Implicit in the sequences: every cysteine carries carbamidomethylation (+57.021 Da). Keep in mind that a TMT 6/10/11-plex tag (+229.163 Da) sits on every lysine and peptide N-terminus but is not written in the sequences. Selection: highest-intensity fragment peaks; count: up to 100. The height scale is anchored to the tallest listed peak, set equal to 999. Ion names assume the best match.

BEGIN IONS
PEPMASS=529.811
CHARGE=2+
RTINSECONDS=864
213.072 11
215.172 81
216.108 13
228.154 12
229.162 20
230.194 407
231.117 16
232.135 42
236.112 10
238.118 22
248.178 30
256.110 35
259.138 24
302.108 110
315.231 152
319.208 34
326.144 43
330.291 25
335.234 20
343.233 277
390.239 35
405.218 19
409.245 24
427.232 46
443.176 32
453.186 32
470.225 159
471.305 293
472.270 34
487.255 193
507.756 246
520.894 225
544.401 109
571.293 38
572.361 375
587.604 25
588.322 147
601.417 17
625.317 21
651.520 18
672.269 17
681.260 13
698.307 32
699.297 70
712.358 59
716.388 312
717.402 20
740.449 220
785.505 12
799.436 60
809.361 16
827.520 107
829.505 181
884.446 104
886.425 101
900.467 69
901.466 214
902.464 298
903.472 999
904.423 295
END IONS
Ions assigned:
y2 +GR 232.135
y5 +PAS 487.255
y6 +T 588.322
y7 +Q 716.388
b2 +LQ 471.305
b3 +T 572.361
b5 +PA 740.449
y5-NH3 470.225
y6-NH3 571.293
y7+i 717.402
ID: LQTPASGR 99%
Molecular formula: C42[13C]4H80N13[15N]O14
Monoisotopic mass: 1057.6083 Da
Cleavages seen: 5 of 7
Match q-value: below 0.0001
Protein: Peroxiredoxin-like 2A (Prxl2a, Q9CYH2)
Stretches of unproven order: P4-A5, G7-R8

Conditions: The sample originates from Mus musculus. Proteolytic enzyme: trypsin. The instrument was Orbitrap Eclipse.